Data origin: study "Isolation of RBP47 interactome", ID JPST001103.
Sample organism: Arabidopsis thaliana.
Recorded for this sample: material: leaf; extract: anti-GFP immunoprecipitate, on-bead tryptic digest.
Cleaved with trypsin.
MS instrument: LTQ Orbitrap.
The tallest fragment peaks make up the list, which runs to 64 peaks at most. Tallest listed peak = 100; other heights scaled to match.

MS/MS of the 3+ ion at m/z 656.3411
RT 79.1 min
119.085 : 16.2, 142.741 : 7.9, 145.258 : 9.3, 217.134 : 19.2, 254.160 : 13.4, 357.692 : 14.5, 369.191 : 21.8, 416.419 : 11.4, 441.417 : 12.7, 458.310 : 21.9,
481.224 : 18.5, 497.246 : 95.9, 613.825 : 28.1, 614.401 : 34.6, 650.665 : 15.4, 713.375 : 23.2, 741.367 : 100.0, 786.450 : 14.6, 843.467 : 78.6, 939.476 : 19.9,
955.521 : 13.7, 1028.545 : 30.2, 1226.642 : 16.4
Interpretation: RPDQPFPTGQGGDGVGLLR [very high]
Mods: none
Calculated mass: 1966.0021 Da
Precursor mass error: -0.3 ppm
Explained intensity: 81%
Measured neutral mass: 1966.001 Da
Stretches of unproven order: R1-P2, P5-F6, P7-T8, G9-Q10, G12-D13, G14-V15, G16-R19
Peak labels:
* 254.160 = b(2)
* 369.191 = b(3)
* 458.310 = y(4)
* 497.246 = b(4)
* 613.825 = y(13) 2+
* 614.401 = y(6)
* 650.665 = precursor-NH3 3+
* 713.375 = a(6)
* 741.367 = b(6)
* 786.450 = y(8)
* 843.467 = y(9)
* 939.476 = b(8)
* 1028.545 = y(11)
* 1226.642 = y(13)